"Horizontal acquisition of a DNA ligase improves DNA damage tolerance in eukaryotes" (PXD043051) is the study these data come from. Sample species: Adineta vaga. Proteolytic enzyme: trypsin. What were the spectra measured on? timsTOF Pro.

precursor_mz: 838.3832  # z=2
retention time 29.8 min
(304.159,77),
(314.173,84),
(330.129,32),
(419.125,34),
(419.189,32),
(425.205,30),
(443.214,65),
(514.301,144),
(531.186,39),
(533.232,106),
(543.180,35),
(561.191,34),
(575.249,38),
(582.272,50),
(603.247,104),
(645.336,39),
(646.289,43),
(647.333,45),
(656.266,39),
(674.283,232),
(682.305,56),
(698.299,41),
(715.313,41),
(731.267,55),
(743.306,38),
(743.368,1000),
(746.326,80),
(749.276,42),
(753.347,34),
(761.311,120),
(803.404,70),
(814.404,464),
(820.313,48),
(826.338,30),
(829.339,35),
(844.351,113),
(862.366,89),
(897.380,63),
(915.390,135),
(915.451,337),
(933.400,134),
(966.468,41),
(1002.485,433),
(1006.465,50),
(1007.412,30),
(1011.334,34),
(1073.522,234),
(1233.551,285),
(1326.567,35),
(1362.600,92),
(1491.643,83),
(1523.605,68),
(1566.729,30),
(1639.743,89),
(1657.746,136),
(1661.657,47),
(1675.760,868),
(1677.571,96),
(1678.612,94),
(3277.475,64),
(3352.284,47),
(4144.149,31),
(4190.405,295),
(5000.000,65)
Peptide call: LAEEC[Carbamidomethyl]ASTAPINDER - near certain
Mods: carbamidomethylation on C5
Elemental formula: C67H110N20O28S
Calculated monoisotopic mass: 1674.7519 Da
Precursor mass error: -0.0 ppm
Cleavages seen: 11 of 14
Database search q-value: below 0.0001
Stretches of unproven order: L1-A2, P10-I11, E14-R15
Matched peaks: 304.159 (y2) | 419.189 (y3) | 533.232 (y4) | 743.368 (y6) | 814.404 (y7) | 915.451 (y8) | 1002.485 (y9) | 1073.522 (y10) | 1233.551 (y11) | 1362.600 (y12) | 1491.643 (y13) | 746.326 (y13(2+)) | 314.173 (b3) | 443.214 (b4) | 603.247 (b5) | 674.283 (b6) | 761.311 (b7) | 862.366 (b8) | 933.400 (b9) | 425.205 (b4-H2O) | 656.266 (b6-H2O) | 743.306 (b7-H2O) | 844.351 (b8-H2O) | 915.390 (b9-H2O) | 575.249 (a5) | 646.289 (a6) | 1675.760 (prec) | 330.129 (internal AEE) | 419.125 (internal EEC[Carbamidomethyl])